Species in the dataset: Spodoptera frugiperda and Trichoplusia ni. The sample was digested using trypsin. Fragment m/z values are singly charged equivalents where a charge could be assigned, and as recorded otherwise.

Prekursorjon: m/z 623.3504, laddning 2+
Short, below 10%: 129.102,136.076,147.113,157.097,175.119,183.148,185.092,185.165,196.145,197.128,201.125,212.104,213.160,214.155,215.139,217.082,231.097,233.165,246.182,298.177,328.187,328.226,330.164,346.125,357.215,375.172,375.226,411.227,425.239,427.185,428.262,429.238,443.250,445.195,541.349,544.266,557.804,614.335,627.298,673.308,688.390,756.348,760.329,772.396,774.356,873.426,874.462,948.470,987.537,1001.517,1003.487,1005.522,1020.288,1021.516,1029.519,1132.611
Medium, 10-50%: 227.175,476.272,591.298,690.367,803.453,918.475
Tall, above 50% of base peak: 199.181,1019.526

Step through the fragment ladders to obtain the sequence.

A neutral mass of 1244.686 Da follows from the precursor at m/z 623.3504 with charge 2+.

From a start of water plus a proton (19.018), the y ions read from the C-terminal end:
y1 147.113: +128.095 = K
y2 246.182: +99.069 = V
y3 375.226: +129.044 = E
y4 476.272: +101.046 = T
y5 591.298: +115.026 = D
y6 690.367: +99.069 = V
y7 803.453: +113.086 = L/I
y8 918.475: +115.022 = D
y9 1019.526: +101.051 = T
y10 1132.611: +113.085 = L/I
What remains between the final y ion and the whole peptide (MH+)? 113.08 = L/I

b ladder as read from the N-terminus, with a proton (1.007) as the base:
b2 227.175: +226.168 = perhaps L/I + L/I
b3 328.226: +101.051 = T
b4 443.250: +115.024 = D

The peptide matched here is IITDIVDTEVK; its mass is calculated as 1244.686 Da. The masses do not tell L from I, so that choice is not read from the ladders.

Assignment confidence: confident
Annotation: 129.102 is y1-H2O; 147.113 is y1; 185.165 is int. IV-CO; 197.128 is int. IT-H2O; 199.181 is a2; 213.160 is int. IV; 215.139 is int. IT; 217.082 is int. TD; 227.175 is b2; 231.097 is int. TE; 246.182 is y2; 328.187 is int. DIV; 328.226 is b3; 330.164 is int. ITD; 346.125 is int. DTE; 357.215 is y3-H2O; 375.226 is y3; 425.239 is b4-H2O; 429.238 is int. TDIV; 443.250 is b4; 445.195 is int. VDTE; 476.272 is y4; 557.804 is y10-H2O 2+; 591.298 is y5; 690.367 is y6; 803.453 is y7; 918.475 is y8; 1001.517 is y9-H2O; 1019.526 is y9; 1132.611 is y10